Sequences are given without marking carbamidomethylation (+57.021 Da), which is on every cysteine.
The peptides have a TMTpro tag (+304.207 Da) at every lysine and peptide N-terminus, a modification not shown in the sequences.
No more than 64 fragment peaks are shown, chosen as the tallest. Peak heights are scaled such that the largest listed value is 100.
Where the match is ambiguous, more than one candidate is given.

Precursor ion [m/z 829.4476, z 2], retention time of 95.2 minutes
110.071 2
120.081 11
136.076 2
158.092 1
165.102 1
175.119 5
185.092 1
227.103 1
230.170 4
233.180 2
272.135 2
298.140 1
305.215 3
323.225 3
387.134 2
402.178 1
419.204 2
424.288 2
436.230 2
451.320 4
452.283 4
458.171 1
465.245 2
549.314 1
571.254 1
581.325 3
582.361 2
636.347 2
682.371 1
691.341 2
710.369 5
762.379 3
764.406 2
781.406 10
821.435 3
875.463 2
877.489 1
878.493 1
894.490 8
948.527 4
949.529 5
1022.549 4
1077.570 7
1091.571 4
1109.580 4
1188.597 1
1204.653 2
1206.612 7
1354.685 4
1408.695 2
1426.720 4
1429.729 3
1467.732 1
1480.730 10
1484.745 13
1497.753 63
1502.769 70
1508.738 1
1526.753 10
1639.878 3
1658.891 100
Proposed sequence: FEEALQSIFNR - 99%
Modified residues: only the fixed ones
Chemical formula: C69[13C]7H117N17[15N]2O22
Precursor mass error: +0.6 ppm
Explained intensity: 23%
Bond coverage: 9 of 10
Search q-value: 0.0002
Annotated peaks:
y1	175.119
y3	436.230
y4	549.314
y5	636.347
y6	764.406
y7	877.489
y8	948.527
y9	1077.570
y10	1206.612
b1	452.283
b2	581.325
b3	710.369
b4	781.406
b5	894.490
b6	1022.549
b7	1109.580
y1-NH3	158.092
y2-NH3	272.135
y3-NH3	419.204
y10-H2O	1188.597
b7-H2O	1091.571
b8-H2O	1204.653
a1	424.288
a3	682.371
imm(F)	120.081
cleaved tag	305.215

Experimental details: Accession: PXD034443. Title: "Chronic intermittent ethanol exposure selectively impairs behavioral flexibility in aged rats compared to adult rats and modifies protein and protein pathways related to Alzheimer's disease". Biological source: Rattus norvegicus. Sample conditions: material: hippocampus; time: young adult (8 weeks old at start); tmt mix: ethanol gavage and water gavage rats; fraction: 14. Proteins were digested with trypsin. The instrument used was Q Exactive HF.